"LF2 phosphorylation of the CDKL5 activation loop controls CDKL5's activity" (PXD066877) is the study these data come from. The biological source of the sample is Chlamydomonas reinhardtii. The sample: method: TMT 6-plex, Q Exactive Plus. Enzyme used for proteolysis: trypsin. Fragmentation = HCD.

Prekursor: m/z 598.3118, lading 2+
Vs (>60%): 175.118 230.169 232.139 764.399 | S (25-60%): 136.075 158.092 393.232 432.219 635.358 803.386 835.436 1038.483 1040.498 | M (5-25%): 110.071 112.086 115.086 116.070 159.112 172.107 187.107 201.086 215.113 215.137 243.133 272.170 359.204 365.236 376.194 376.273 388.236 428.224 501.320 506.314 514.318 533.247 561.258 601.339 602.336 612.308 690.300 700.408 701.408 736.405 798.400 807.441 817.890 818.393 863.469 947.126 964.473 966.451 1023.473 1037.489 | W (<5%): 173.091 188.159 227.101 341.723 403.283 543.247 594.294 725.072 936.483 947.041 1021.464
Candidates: {"[TMT6plex]-YLEEAQ[Deamidated]GR": "almost certain"}
Modifications: a TMT 6/10/11-plex tag on the N-terminus and deamidation on Q6 | Matched intensity: 66% | Cleavages seen: 7 of 7 | From protein: Uncharacterized protein (CHLRE_12g484900v5, A0A2K3D1R4) | Protein positions: 257-264 | Taxon: Chlamydomonas reinhardtii | Neutral mass: 1194.609 Da | Order not fixed by the main ion series: none
Fragment matches:
112.086,imm R-NH3
136.075,imm Y
158.092,y1-NH3
173.091,internal EA-CO
175.118,y1
201.086,internal EA
215.113,y2-NH3
215.137,internal LE-CO
230.169,whole tag
232.139,y2
243.133,internal LE
365.236,a1
393.232,b1
432.219,y4
506.314,b2
543.247,y5-H2O
561.258,y5
635.358,b3
690.300,y6
736.405,a4
764.399,b4
803.386,y7
807.441,a5
835.436,b5
936.483,a6
964.473,b6